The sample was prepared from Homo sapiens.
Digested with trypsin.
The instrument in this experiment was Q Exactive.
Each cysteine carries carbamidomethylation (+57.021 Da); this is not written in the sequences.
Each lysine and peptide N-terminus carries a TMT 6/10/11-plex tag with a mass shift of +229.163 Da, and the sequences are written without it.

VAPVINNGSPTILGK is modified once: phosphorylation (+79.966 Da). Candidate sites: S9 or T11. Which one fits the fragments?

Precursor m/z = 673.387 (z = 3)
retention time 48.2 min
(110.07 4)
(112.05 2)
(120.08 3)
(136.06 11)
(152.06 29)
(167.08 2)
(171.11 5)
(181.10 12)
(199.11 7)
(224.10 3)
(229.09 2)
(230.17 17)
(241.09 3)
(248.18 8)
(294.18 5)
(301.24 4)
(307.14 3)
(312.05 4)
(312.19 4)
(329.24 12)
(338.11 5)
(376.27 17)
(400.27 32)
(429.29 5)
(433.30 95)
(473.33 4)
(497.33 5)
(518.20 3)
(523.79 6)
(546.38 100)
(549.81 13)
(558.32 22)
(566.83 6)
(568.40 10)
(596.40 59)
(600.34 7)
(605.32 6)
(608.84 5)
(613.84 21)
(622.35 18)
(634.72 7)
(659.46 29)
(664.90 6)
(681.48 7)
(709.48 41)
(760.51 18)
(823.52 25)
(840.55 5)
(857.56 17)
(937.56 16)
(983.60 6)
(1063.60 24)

The modification sits at S9, so the peptide is VAPVINNGS[+79.9663]PTILGK. Judged by y6++ at 429.29, y5+ at 760.51 and y6+ at 857.56, the fit is to S9 and not to T11.

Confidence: 0.99
Marked peaks: 171.11 internal-LG | 181.10 internal-PT-H2O | 199.11 internal-PT | 229.09 internal-NN | 230.17 intact tag | 294.18 internal-PTI-H2O | 301.24 a1+ | 312.19 internal-PTI | 329.24 b1+ | 376.27 y1+ | 400.27 b2+ | 429.29 y6++ | 433.30 y2+ | 497.33 b3+ | 546.38 y3+ | 568.40 a4+ | 596.40 b4+ | 659.46 y4+ | 681.48 a5+ | 709.48 b5+ | 760.51 y5+ | 823.52 b6+ | 857.56 y6+ | 937.56 b7+ | 983.60 y8-H3PO4+ | 1063.60 b9-H3PO4+